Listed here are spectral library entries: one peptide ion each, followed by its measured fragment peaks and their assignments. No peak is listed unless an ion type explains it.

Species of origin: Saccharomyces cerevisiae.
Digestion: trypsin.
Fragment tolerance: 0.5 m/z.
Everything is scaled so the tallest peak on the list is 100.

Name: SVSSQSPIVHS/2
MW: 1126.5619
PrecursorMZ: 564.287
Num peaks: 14
243.2 39 y2
274.2 39 b3
471.3 13 b5-H2O or y9++
472.3 16 b5-NH3
534.3 13 y5-H2O
552.4 88 y5
555.3 15 p-H2O++
558.3 15 b6-H2O
576.3 18 b6
639.4 82 y6
640.4 16 y6 isotope
854.5 15 y8
941.5 100 y9
942.5 73 y9 isotope
Confidence: 98%

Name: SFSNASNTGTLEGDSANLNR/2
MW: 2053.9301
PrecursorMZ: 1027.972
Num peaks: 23
402.3 53 y3
436.2 24 b4
489.2 32 b5-H2O
490.2 42 b5-NH3
507.3 65 b5
516.3 59 y4
517.5 19 y4 isotope
576.3 18 b6-H2O
594.3 22 b6
674.4 100 y6
675.4 32 y6 isotope
690.3 33 b7-H2O
792.3 27 b8-NH3
809.4 49 b8
828.4 35 y8-H2O
846.4 73 y8
847.5 38 y8 isotope
867.4 30 y17++
911.0 60 y18++
957.5 28 y9-H2O
967.4 24 b10
975.5 34 y9
1019.0 56 p-H2O++
Confidence: 99%